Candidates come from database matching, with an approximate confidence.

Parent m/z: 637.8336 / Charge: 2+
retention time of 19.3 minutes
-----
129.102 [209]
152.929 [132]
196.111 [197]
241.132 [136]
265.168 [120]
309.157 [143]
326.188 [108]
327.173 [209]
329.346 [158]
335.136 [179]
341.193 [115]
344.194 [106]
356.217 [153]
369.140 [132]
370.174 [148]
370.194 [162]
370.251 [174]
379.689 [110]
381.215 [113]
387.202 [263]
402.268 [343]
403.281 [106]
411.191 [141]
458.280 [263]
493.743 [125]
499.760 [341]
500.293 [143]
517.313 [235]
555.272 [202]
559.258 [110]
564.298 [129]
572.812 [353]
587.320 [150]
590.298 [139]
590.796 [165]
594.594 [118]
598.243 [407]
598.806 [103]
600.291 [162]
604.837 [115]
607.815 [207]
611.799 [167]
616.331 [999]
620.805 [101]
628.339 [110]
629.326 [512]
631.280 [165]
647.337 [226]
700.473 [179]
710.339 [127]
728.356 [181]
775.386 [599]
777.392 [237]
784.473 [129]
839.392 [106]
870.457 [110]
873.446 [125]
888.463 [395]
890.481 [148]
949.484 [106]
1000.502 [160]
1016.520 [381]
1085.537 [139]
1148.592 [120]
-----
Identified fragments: y1-H2O+ 129.102, b2-H2O+ 241.132, b3-NH3+ 370.174, b6++ 379.689, b3+ 387.202, y4+ 402.268, b8++ 493.743, y9-H2O++ 499.760, y10-NH3++ 564.298, y10++ 572.812, y6-H2O+ 628.339, b5+ 629.326, y7+ 775.386, y8-H2O+ 870.457, y8+ 888.463, y9+ 1016.520
First choice: [Carbamyl]-SKQLEEDIAAK
ID confidence: probable
Other possibilities: SK[Carbamyl]QLEEDIAAK (unlikely)
Same sequence; the site is what is uncertain.
PTMs: carbamylation on the N-terminus
Error: +1.0 ppm
Backbone bonds with an ion: 8 of 10
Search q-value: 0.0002
From protein: Tropomyosin 1 (TPM1, A0AC11BAQ7)
Protein's organism: Ovis aries
Order taken from the database: A9-K11

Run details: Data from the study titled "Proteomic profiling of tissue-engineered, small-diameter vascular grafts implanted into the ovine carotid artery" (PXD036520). Organism of origin: Ovis aries. Peptides were generated by digestion with trypsin. Mass spectrometer: timsTOF Pro.